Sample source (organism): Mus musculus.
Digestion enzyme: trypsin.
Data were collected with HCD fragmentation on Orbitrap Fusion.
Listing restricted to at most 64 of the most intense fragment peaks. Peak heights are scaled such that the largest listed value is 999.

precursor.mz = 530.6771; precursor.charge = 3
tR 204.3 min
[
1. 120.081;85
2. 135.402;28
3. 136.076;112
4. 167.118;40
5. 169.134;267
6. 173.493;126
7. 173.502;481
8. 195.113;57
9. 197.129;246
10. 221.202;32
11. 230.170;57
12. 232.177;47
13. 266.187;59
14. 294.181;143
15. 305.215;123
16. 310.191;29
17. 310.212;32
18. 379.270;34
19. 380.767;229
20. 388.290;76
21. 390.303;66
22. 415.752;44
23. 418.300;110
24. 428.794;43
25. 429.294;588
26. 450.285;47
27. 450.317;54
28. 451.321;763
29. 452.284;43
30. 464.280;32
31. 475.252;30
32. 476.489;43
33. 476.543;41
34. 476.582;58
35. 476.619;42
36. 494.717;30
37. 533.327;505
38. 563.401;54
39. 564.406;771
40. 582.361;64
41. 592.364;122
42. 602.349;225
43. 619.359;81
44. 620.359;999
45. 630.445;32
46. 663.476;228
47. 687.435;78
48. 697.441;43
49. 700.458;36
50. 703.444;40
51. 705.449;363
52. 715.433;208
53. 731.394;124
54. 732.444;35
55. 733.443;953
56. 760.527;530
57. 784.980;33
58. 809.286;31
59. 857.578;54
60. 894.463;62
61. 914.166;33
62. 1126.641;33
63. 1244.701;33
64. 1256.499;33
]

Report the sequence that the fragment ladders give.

The uncharged mass of the precursor at m/z 530.6771 (3+) is 1589.009 Da.

y series read C-terminus first; origin at water plus a proton (19.018):
y1 451.321: +432.303 = K(+304.21)
y2 564.406: +113.085 = L/I
y3 663.476: +99.070 = V
y4 760.527: +97.051 = P
y5 857.578: +97.051 = P
Whole peptide (MH+) minus the last y ion: 732.44 = residues left unassigned

For the b series, read from the N-terminus and start from a proton (1.007):
b1 418.300: +417.293 = L/I with the terminal +304.21
b2 533.327: +115.027 = D
b3 620.359: +87.032 = S
b4 733.443: +113.084 = L/I

Peptide: (tmtpro)-LDSLPPVIK(tmtpro) | calculated mass: 1589.005 Da. The masses do not tell L from I, so that choice is not read from the ladders.

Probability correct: 99%
Fragment annotation: 167.118 (int PP-CO); 169.134 (int PV-CO); 195.113 (int PP); 197.129 (int PV); 294.181 (int PPV); 305.215 (whole tag); 310.212 (int PVI); 380.767 (y4++); 390.303 (a1); 418.300 (b1); 429.294 (y5++); 451.321 (y1); 533.327 (b2); 564.406 (y2); 592.364 (a3); 602.349 (b3-H2O); 620.359 (b3); 663.476 (y3); 705.449 (a4); 715.433 (b4-H2O); 733.443 (b4); 760.527 (y4); 857.578 (y5)